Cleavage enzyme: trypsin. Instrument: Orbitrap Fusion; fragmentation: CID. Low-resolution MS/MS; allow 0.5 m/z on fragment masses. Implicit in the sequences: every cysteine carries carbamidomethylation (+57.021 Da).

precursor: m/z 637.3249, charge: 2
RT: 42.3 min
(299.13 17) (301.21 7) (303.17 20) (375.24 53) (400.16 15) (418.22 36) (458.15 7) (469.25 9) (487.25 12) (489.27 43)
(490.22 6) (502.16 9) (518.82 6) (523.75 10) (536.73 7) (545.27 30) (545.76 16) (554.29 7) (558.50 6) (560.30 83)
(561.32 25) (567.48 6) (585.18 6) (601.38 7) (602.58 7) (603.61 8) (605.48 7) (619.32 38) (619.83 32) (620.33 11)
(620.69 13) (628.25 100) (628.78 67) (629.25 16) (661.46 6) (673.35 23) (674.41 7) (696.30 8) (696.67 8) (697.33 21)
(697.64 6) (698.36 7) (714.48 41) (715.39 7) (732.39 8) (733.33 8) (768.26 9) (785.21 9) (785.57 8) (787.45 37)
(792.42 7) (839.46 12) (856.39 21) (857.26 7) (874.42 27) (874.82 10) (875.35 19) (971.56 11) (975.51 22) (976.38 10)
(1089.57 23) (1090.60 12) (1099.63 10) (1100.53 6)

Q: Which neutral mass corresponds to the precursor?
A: The expression (m/z − 1.00728) × 2 evaluates to 1272.635 Da.

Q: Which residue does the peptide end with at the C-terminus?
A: It is arginine (R).

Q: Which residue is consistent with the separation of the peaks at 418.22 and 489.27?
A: The peaks are 71.05 apart, matching alanine (A) with residue mass 71.04.

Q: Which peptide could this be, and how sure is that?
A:
1) AINTSNIAADGAR | almost certain, 99%

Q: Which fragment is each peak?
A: 628.25 = precursor-18(2+); 560.30 = y6; 489.27 = y5; 714.48 = b7; 787.45 = y8; 418.22 = y4; 545.27 = y11(2+); 874.42 = y9; 561.32 = y6 13C; 1089.57 = y11; 673.35 = y7; 975.51 = y10; 856.39 = b9 or y9-18; 697.33 = b7-17; 303.17 = y3; 299.13 = b3; 400.16 = b4 or y4-18; 1090.60 = y11 13C; 839.46 = b9-17; 487.25 = b5; 971.56 = b10; 976.38 = y10 13C; 1099.63 = b12; 469.25 = b5-18; 785.57 = b8; 696.30 = b7-18; 715.39 = b7 13C; 601.38 = b6; 674.41 = y7 13C; 490.22 = y5 13C; 1100.53 = b12 13C

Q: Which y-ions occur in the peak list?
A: y3, y4, y5, y6, y7, y8, y9, y10 and y11.